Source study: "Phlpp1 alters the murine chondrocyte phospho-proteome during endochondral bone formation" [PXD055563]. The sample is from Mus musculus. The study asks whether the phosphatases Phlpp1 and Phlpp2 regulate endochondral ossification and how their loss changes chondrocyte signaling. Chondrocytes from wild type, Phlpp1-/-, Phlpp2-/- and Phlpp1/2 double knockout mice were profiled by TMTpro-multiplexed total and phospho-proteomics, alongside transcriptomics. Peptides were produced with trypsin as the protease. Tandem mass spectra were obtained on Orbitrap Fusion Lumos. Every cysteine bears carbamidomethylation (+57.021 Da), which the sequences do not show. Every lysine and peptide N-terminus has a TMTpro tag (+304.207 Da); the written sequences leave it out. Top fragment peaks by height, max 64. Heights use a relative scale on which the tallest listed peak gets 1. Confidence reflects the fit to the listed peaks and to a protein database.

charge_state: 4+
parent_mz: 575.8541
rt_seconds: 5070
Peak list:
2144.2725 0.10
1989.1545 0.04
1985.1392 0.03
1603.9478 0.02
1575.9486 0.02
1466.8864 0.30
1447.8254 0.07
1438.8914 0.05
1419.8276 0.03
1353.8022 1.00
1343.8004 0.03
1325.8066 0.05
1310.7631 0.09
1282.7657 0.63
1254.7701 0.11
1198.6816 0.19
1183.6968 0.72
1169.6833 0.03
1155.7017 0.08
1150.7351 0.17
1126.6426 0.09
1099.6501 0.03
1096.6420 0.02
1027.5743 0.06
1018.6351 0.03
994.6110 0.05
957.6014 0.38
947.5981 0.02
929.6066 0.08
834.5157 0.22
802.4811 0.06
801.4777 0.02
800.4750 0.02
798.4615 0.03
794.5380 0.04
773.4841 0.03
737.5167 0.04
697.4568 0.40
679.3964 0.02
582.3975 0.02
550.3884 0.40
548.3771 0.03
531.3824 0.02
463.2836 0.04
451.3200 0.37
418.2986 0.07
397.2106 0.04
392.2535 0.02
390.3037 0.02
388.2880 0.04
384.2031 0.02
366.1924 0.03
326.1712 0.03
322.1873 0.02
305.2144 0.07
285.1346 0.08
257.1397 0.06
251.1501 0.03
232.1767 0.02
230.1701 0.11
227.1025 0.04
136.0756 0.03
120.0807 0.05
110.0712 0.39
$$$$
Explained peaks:
| m/z | ion |
|---|---|
| 451.3200 | y1+ |
| 550.3884 | y2+ |
| 697.4568 | y3+ |
| 834.5157 | y4+ |
| 947.5981 | y5+ |
| 1018.6351 | y6+ |
| 1343.8004 | y9+ |
| 737.5167 | b1+ |
| 794.5380 | b2+ |
| 957.6014 | b3+ |
| 1183.6968 | b5+ |
| 1282.7657 | b6+ |
| 1353.8022 | b7+ |
| 1466.8864 | b8+ |
| 1603.9478 | b9+ |
| 802.4811 | b9++ |
| 929.6066 | a3+ |
| 1155.7017 | a5+ |
| 1254.7701 | a6+ |
| 1325.8066 | a7+ |
| 1438.8914 | a8+ |
| 1575.9486 | a9+ |
| 227.1025 | int(PE) |
| 251.1501 | int(LH) |
| 257.1397 | int(HF-CO) |
| 285.1346 | int(HF) |
| 322.1873 | int(ALH) |
| 326.1712 | int(PEV) |
| 384.2031 | int(HFV) |
| 397.2106 | int(PEVA) |
| 110.0712 | imm H |
| 120.0807 | imm F |
| 136.0756 | imm Y |
| 305.2144 | tag ion |
Best candidate: KGYPEVALHFVK
Posterior probability: 99%
Next best: none
Modifications: only the fixed ones
Chemical formula: C91[13C]21H177N19[15N]6O25
Calculated monoisotopic mass: 2299.3874 Da
Mass error: -0.0 ppm
Cleavages seen: 10 of 11
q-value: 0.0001
Taxon: Mus musculus
Neutral mass: 2299.387 Da
Order taken from the database: P4-E5